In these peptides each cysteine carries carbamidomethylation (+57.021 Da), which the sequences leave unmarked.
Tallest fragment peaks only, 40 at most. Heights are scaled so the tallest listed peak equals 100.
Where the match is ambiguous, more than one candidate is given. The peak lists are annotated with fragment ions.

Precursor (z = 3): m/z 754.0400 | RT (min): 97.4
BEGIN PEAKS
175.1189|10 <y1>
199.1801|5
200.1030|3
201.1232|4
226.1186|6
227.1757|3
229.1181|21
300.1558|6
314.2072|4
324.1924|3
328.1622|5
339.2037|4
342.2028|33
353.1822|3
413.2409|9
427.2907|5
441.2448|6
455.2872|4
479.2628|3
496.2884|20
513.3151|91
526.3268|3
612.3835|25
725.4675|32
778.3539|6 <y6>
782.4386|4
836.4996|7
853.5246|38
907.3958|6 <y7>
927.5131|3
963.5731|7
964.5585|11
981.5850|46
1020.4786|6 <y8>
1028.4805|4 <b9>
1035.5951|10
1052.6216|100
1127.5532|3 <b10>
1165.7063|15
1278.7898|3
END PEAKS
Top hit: VNFHNSVTEVILESENCLR
Assignment confidence: 0.90
Calculated mass: 2259.0954 Da
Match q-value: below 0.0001
Neutral mass: 2259.098 Da
Further peaks fit a co-eluting peptide: LDLIAQQLVPQIR, 2+, precursor 753.95. Ions: b2 229.1181, b3 342.2028, b4 455.2872, y4 513.3151, b5 526.3268, y5 612.3835, y6 725.4675, b7 782.4386, y7 853.5246, y8 981.5850, y9 1052.6216, y10 1165.7063, y11 1278.7898

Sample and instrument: Sample conditions: organism: Cuerna striata; material: spermatostyles (pooled from several males); extract: SDS-PAGE gel slice, in-gel tryptic digest; fraction: gel slice 2. Digestion: trypsin. The peptides were measured on Orbitrap Fusion Lumos.